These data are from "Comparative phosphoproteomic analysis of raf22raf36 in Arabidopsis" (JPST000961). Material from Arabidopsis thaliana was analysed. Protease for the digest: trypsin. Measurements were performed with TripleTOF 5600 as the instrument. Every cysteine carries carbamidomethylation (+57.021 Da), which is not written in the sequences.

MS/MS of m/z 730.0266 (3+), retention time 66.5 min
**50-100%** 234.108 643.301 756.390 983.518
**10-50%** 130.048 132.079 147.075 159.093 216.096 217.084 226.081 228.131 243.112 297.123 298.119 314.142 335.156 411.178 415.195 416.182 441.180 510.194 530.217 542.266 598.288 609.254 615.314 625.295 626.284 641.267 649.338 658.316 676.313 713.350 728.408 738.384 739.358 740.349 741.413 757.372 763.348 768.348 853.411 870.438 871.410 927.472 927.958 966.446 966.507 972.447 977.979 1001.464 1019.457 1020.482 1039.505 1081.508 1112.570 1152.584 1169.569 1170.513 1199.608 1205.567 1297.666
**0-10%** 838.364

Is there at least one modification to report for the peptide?
No, none to report.

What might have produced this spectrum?
NQATDIINLWQQSGGNLTSQ
P(correct): 99%

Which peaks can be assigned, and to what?
130.05 (y(1)-NH3) | 147.08 (y(1)) | 159.09 (immonium W) | 216.10 (y(2)-H2O) | 217.08 (y(2)-NH3) | 226.08 (b(2)-NH3) | 228.13 (internal IN) | 234.11 (y(2)) | 243.11 (b(2)) | 297.12 (b(3)-NH3) | 314.14 (b(3)) | 335.16 (y(3)) | 415.20 (b(4)) | 416.18 (internal QATD) | 530.22 (b(5)) | 542.27 (internal NLWQ) | 615.31 (a(6)) | 625.30 (b(6)-H2O) | 626.28 (b(6)-NH3) | 643.30 (b(6)) | 658.32 (y(7)-H2O) | 676.31 (y(7)) | 738.38 (b(7)-H2O) | 739.36 (b(7)-NH3) | 740.35 (b(7)-NH3 isotope) | 756.39 (b(7)) | 763.35 (y(8)) | 853.41 (b(8)-NH3) | 870.44 (b(8)) | 966.51 (b(9)-NH3) | 983.52 (b(9)) | 1001.46 (y(10)-H2O) | 1019.46 (y(10)) | 1152.58 (b(10)-NH3) | 1169.57 (b(10)) | 1205.57 (y(11)) | 1297.67 (b(11))